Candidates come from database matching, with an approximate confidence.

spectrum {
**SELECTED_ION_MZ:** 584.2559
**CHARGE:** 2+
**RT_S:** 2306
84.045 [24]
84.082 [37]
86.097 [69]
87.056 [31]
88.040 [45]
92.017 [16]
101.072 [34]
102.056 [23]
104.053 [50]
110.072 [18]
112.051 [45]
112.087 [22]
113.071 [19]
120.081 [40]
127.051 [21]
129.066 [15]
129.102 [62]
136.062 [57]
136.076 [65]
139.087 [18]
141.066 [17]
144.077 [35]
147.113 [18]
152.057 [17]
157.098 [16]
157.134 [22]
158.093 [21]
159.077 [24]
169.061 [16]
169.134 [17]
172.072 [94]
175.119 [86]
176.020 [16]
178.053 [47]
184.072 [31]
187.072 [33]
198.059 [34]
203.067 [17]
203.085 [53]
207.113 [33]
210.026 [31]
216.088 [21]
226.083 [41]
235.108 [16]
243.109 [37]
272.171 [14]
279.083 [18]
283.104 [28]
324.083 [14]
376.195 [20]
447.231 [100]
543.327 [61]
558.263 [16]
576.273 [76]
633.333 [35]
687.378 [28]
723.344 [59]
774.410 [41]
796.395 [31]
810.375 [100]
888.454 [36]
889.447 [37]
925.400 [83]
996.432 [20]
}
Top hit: NGADSFEANSR
Assignment confidence: near certain, 99%
PTMs: none | Calculated mass: 1166.4952 Da | Share of listed intensity explained: 42% | Backbone bonds with an ion: 8 of 10
Assigned peaks: {"84.045": "Imm-E-H2O", "87.056": "a1", "88.040": "Imm-D", "102.056": "Imm-E", "112.087": "Imm-R-NH3", "120.081": "Imm-F", "144.077": "a2", "158.093": "y1-NH3", "172.072": "b2", "175.119": "y1", "226.083": "b3-NH3", "243.109": "b3", "376.195": "y3", "447.231": "y4", "558.263": "y5-H2O", "576.273": "y5", "723.344": "y6", "810.375": "y7", "925.400": "y8", "996.432": "y9"}

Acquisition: Sample details: organism: Montipora capitata; material: coral tissue and skeletal matrix. The digesting enzyme was trypsin. Data were collected with HCD fragmentation on Q Exactive.